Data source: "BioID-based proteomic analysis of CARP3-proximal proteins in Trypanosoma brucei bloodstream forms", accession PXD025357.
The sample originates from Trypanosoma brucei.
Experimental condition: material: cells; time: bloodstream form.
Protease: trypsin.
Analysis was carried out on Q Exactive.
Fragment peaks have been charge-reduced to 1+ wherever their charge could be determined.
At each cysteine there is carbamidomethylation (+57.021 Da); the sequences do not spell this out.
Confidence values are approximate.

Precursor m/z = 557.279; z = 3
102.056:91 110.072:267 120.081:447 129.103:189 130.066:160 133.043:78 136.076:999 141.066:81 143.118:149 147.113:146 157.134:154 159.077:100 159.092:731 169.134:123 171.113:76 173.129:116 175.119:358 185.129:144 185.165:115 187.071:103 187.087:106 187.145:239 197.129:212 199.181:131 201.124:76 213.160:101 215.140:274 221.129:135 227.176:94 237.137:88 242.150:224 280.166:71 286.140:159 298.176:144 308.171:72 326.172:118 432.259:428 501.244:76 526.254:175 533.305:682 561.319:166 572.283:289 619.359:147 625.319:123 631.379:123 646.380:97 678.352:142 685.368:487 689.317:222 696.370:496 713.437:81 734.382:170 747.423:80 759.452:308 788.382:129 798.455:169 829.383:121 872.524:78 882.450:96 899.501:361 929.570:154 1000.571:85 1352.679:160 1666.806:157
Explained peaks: y(1) +R 175.119, y(4) +GSL 432.259, y(5) +T 533.305, y(6) +Y 696.370, y(7) +W 882.450, b(6) 689.317, b(7) +V 788.382, y(6)-H2O 678.352, internal PVE 326.172, internal PVEAE 526.254, internal PVEAEV 625.319, E immonium 102.056, Y immonium 136.076, W immonium 159.092
Putative peptide: YPVEAEVWYTGSLR - 0.90
Bond coverage: 6 of 13
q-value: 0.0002
Protein's organism: Trypanosoma brucei
Order not shown by the fragments: Y1-E6, G11-L13